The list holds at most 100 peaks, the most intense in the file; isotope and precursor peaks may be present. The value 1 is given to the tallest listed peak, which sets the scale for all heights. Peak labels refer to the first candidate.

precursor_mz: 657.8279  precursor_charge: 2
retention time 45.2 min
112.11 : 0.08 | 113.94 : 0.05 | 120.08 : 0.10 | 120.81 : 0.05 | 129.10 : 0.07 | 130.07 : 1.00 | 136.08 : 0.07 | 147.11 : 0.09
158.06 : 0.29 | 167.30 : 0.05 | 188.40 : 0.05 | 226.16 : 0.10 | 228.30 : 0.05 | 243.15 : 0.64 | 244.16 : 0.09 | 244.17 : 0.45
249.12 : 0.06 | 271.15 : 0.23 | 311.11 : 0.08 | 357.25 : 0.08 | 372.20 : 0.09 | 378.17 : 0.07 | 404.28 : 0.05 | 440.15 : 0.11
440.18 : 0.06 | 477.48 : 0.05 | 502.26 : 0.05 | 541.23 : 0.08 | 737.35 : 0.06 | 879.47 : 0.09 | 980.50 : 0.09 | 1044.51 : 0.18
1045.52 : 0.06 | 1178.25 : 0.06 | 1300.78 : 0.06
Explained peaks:
120.08 Imm-F
129.10 y1-H2O
130.07 a1
136.08 Imm-Y
147.11 y1
158.06 b1
226.16 y2-H2O
243.15 a2
244.16 a2 iso1
244.17 y2
249.12 internal-TF
271.15 b2
311.11 internal-YM[Oxidation]
357.25 y3
372.20 b3
378.17 internal-TFE
440.15 internal-EYM[Oxidation]
440.18 internal-FEY
541.23 internal-TFEY
879.47 y7-CH4SO
980.50 y8-CH4SO
1044.51 y8
1045.52 y8 iso1
Proposed sequence: [Delta:H(2)C(2)]-MLTFEYM[Oxidation]IPK (prob. 0.90)
Modified residues: an acetaldehyde adduct on the N-terminus and oxidation on M7 | Calculated mass: 1313.6400 Da | Error: +1.0 ppm | Matched intensity: 86% | Backbone bonds with an ion: 6 of 9 | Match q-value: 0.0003 | Stretches of unproven order: F4-M7

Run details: The enzyme used for digestion was trypsin. Which instrument? Q Exactive.